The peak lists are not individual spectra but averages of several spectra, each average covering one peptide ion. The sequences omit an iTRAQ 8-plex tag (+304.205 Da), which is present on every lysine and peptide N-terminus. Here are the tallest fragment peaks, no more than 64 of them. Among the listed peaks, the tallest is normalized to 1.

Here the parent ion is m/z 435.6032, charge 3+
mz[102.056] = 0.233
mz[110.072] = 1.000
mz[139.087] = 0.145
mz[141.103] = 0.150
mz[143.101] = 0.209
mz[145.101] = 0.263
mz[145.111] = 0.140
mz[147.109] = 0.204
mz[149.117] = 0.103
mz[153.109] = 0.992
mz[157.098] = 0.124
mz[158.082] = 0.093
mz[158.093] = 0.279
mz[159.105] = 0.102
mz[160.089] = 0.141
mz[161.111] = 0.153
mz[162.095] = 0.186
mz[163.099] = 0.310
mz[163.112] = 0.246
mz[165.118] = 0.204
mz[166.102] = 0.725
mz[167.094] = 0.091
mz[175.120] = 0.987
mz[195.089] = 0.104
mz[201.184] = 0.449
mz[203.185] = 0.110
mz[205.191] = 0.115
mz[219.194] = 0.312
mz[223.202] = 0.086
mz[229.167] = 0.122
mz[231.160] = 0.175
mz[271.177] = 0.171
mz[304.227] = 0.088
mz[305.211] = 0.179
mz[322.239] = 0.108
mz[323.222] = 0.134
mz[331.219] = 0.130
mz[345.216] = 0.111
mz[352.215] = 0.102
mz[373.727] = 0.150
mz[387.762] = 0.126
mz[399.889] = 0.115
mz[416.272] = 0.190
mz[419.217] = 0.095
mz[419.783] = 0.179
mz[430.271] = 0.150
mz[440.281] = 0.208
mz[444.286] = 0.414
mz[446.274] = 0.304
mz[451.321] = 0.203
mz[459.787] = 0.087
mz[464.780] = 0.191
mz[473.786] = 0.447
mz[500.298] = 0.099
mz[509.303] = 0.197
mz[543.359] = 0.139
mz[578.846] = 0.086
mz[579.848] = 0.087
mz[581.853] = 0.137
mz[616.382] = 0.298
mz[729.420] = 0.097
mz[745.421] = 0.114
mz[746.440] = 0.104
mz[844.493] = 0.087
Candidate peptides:
1) RVEGISALR [very high, 99%]
PTMs: only the fixed ones
Chemical formula: C49[13C]7H101N18[15N]O16
Monoisotopic mass: 1303.7879 Da
Share of listed intensity explained: 33%
Order taken from the database: none
Ion assignments: 102.056 [immonium E]; 158.093 [y1-17]; 175.120 [y1]; 231.160 [b1^2]; 271.177 [y2-17]; 305.211 [tag ion]; 345.216 [b3^2]; 373.727 [b4^2]; 430.271 [b5^2]; 446.274 [y4]; 464.780 [b6-18^2]; 473.786 [b6^2]; 500.298 [b7-18^2]; 509.303 [b7^2]; 543.359 [b2-17]; 616.382 [y6]; 729.420 [b4-17]; 745.421 [y7]; 746.440 [b4]; 844.493 [y8]

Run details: The sample analysed here came from Escherichia coli. Fragmentation type: HCD.